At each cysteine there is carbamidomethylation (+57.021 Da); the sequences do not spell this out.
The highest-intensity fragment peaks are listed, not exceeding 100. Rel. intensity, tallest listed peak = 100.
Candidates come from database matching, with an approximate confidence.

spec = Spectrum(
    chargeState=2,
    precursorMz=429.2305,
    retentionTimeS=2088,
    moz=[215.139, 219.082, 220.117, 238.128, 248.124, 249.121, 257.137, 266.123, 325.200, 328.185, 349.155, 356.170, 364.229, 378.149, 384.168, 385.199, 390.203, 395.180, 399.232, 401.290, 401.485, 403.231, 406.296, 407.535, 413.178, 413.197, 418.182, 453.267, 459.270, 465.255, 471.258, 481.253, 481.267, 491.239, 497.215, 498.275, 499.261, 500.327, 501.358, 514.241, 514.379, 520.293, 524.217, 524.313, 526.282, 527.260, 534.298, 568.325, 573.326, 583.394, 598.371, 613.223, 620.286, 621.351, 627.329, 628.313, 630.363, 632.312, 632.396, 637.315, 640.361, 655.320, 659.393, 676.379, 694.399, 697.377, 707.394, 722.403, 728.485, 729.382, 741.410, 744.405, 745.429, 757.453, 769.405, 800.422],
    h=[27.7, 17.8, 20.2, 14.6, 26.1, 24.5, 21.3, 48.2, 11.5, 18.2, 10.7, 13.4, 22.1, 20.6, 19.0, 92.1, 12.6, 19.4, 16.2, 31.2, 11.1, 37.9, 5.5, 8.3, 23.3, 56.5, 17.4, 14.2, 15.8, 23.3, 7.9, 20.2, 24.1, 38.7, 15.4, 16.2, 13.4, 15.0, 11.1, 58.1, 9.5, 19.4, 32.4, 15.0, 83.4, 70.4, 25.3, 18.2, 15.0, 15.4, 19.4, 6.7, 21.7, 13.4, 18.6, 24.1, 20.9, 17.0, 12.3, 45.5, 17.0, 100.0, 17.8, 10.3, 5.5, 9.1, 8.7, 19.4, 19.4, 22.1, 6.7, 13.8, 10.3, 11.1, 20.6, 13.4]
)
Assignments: 238.13 = a3 | 266.12 = b3 | 356.17 = AHF internal | 385.20 = a4 | 390.20 = FIE internal | 395.18 = b4-18 | 413.20 = b4 | 526.28 = b5 | 527.26 = HFIE internal | 637.32 = b6-18 | 655.32 = b6 | 729.38 = y6 | 800.42 = y7
Leading candidate: GAHFIELA
Confidence: 0.99
PTMs: none
Chemical formula: C40H60N10O11
Precursor mass error: +2.5 ppm
Cleavages seen: 6 of 7
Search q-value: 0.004
Protein match: Methylcrotonyl-CoA carboxylase carboxyl transferase subunit (CCNA_02252, A0A0H3CBL1)
Position in protein: 356-363
Organism: Caulobacter vibrioides
Neutral mass: 856.446 Da
Specificity: one end was not made by the enzyme
Order not shown by the fragments: L7-A8

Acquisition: Sample from Caulobacter vibrioides NA1000. Experimental condition: strain: NA1000; medium: PYE. Peptides were generated by digestion with trypsin. Instrument | timsTOF Pro.